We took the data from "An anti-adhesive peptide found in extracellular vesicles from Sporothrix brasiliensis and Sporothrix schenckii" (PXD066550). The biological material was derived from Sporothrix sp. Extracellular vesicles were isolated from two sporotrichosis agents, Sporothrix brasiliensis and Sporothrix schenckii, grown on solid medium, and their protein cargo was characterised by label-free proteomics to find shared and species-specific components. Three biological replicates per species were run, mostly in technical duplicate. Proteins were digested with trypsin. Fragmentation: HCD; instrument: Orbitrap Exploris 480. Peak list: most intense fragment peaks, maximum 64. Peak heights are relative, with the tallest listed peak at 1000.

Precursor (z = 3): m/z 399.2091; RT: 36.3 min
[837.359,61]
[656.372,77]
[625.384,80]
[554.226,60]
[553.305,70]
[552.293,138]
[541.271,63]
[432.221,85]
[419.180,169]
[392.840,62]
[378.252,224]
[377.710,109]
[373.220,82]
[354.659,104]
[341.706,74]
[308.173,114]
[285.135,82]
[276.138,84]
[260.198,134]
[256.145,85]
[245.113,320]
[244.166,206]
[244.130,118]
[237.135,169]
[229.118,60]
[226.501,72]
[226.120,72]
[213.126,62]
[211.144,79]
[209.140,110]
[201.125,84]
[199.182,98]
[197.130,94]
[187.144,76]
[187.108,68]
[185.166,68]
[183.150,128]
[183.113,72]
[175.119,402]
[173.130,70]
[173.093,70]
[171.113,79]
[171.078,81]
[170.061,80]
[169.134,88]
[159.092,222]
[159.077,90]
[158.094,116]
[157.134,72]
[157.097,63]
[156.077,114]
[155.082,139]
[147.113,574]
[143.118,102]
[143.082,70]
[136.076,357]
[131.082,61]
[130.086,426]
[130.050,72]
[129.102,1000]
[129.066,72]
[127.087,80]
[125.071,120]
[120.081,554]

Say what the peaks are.
147.113 is y1 +K; 260.198 is y2 +L; 377.710 is y6++; 354.659 is b6++; 837.359 is b7 +E; 419.180 is b7++; 129.102 is y1-H2O; 130.086 is y1-NH3; 541.271 is y9-NH3++; 256.145 is a2; 159.092 is immonium W

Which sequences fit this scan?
{"PWASHEEVLK": "98%"}

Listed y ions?
y1, y2 and y6.